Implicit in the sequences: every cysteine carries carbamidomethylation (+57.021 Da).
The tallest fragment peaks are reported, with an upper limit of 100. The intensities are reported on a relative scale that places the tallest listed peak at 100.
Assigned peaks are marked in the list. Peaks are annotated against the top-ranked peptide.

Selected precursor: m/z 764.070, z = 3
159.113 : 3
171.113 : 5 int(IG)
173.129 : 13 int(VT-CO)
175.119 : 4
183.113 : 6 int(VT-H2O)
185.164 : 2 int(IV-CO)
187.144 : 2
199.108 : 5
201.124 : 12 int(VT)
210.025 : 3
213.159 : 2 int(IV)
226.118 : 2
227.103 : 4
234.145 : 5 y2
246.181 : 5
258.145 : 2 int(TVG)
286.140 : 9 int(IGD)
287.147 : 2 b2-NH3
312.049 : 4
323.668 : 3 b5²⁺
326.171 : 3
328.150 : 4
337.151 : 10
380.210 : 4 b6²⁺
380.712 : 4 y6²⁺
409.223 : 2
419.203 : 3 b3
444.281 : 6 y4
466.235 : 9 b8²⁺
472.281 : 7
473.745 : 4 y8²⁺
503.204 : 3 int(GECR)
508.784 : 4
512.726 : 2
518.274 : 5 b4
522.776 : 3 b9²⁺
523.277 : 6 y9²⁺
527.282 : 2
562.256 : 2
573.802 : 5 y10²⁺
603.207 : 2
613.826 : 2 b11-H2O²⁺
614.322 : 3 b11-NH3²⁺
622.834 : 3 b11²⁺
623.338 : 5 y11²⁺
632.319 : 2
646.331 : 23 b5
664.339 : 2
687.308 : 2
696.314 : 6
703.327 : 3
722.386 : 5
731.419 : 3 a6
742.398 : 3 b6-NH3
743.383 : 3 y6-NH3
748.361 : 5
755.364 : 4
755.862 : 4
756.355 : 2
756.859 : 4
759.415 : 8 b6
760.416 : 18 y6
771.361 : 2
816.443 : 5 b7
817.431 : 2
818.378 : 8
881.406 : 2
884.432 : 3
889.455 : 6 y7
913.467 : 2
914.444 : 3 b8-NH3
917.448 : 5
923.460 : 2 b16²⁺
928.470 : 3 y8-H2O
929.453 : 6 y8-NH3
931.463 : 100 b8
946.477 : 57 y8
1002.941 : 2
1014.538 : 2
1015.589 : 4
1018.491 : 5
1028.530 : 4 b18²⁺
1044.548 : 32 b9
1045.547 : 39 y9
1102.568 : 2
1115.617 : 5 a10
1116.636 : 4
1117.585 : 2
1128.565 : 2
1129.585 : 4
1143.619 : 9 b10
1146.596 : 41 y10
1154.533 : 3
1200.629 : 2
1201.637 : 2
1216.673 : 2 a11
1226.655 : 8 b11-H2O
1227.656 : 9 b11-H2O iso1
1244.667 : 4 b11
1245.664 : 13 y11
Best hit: FRDVQIGDIVTVGECRPLSK as its M+1 isotope
Assignment confidence: 0.90
Elemental formula: C99H165N29O31S
Matched intensity: 75%
Backbone bonds with an ion: 14 of 19
Protein match: Small ribosomal subunit protein uS17 (RPS11, P62280)
Location: 117-136
Protein's organism: Homo sapiens
Order taken from the database: F1-D3, C15-R16, P17-L18, S19-K20

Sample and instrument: Sample species: Homo sapiens. The sample: material: lung tissue; clinical group: lung squamous cell carcinoma tumor; method: label-free LC-MS/MS, Q Exactive, basic reversed-phase fractionation; fraction: bRPLC fraction 05. Peptides were fragmented with HCD.